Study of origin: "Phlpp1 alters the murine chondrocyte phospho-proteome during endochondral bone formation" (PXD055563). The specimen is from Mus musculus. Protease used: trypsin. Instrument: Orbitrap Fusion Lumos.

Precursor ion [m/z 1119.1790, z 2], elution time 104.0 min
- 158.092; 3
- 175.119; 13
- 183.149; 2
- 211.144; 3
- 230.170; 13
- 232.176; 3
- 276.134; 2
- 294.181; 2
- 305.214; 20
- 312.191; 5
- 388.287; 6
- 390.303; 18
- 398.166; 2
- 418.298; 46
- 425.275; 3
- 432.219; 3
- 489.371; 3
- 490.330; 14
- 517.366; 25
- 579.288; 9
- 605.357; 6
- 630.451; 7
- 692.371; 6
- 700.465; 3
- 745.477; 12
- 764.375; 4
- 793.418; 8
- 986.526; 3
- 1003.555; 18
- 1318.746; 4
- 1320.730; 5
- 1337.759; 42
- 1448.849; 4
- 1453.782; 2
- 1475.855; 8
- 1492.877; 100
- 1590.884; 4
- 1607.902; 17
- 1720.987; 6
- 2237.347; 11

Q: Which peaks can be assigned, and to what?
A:
- 175.12: y1 +R
- 432.22: y3 +QE
- 579.29: y4 +F
- 692.37: y5 +I
- 793.42: y6 +T
- 1003.56: y8 +PI
- 1492.88: y10 +GK(+304.21)
- 1607.90: y11 +N(+0.98)
- 1720.99: y12 +I
- 418.30: b1 +(+304.21)-L
- 517.37: b2 +V
- 630.45: b3 +I
- 745.48: b4 +N(+0.98)
- 158.09: y1-NH3
- 986.53: y8-NH3
- 1475.86: y10-NH3
- 1590.88: y11-NH3
- 390.30: a1
- 489.37: a2
- 2237.35: parent
- 183.15: internal PI-CO
- 211.14: internal PI
- 276.13: internal FQ
- 294.18: internal PIT-H2O
- 312.19: internal PIT
- 425.28: internal PITI
- 490.33: internal GK(+304.21)
- 605.36: internal N(+0.98)GK(+304.21)
- 700.47: internal GK(+304.21)PI
- 305.21: intact tag

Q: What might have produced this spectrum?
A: (+304.21)-LVIN(+0.98)GK(+304.21)PITIFQER [0.99]

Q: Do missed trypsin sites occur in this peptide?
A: No missed cleavages.

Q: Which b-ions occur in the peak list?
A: b1, b2, b3 and b4.

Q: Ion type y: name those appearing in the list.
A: y1, y3, y4, y5, y6, y8, y10, y11 and y12.